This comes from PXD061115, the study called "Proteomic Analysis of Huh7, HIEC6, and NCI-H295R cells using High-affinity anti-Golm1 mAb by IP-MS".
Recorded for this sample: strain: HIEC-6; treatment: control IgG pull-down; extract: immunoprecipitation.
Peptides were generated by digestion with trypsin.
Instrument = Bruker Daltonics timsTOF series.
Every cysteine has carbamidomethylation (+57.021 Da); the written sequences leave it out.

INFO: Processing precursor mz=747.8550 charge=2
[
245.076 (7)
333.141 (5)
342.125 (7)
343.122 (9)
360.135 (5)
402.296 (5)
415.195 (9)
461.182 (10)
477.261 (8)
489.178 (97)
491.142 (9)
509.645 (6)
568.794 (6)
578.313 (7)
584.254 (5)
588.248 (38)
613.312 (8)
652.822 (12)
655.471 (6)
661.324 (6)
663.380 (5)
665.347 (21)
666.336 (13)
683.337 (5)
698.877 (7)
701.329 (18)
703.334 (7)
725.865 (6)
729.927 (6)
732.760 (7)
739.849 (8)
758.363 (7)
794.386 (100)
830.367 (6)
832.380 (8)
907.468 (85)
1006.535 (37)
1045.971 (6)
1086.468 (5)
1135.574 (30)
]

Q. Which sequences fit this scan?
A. [Acetyl]-MWEVLESTTQTK (confidence 90%)

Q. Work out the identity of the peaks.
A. b2-H2O at 342.13 | b2 at 360.14 | int(WEV) at 415.20 | a3 at 461.18 | y4 at 477.26 | b3 at 489.18 | y5 at 578.31 | b4 at 588.25 | y11-NH3 2+ at 652.82 | y11 2+ at 661.32 | y6 at 665.35 | b5 at 701.33 | y7 at 794.39 | b6 at 830.37 | y8 at 907.47 | y9 at 1006.54 | y10 at 1135.57